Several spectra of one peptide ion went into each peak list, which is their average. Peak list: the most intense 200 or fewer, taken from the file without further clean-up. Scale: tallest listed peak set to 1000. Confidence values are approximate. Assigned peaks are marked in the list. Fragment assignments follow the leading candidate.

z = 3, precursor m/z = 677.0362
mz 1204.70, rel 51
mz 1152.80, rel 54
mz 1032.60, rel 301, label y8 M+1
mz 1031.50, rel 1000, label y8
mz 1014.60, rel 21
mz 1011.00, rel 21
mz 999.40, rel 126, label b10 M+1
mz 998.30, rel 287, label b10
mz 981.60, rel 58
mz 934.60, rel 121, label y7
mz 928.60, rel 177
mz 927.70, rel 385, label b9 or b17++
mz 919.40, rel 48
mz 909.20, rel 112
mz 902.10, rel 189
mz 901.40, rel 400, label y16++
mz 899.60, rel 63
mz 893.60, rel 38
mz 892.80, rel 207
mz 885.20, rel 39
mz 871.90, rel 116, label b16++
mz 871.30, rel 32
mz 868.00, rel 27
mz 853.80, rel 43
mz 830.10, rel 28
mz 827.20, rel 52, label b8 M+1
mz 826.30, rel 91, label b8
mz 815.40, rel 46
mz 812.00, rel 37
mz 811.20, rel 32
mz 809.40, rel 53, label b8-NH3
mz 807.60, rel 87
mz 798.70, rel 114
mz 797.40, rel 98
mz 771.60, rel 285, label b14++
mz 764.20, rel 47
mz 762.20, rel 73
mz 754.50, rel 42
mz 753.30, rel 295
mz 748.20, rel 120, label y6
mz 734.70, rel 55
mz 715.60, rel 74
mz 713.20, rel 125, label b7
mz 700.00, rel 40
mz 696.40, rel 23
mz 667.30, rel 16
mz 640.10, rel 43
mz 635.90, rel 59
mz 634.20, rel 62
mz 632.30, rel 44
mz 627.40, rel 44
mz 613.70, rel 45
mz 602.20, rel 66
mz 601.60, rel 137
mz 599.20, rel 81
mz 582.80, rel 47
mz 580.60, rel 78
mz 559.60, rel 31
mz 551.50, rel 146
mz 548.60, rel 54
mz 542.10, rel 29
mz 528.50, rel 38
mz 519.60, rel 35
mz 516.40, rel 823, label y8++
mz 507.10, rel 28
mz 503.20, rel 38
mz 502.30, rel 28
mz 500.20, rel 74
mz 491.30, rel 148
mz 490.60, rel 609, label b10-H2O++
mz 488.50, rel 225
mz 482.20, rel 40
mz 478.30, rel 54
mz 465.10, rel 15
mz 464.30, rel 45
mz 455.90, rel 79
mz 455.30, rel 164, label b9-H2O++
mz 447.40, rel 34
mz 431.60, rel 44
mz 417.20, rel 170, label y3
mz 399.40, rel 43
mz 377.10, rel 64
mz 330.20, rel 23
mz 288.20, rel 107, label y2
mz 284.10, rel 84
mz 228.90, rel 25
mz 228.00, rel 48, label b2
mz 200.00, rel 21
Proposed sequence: NLPGM(ox)AILTAPWFLAEIR [very high]
PTMs: oxidation on M5; Bond coverage: 9 of 17; Protein match: Delta(7)-sterol 5(6)-desaturase erg32 (erg32, O13666); Position in protein: 117-134

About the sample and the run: Sampled organism(s): Schizosaccharomyces pombe. Fragmentation method: CID. The fragment scans are low resolution (about ±0.5 m/z).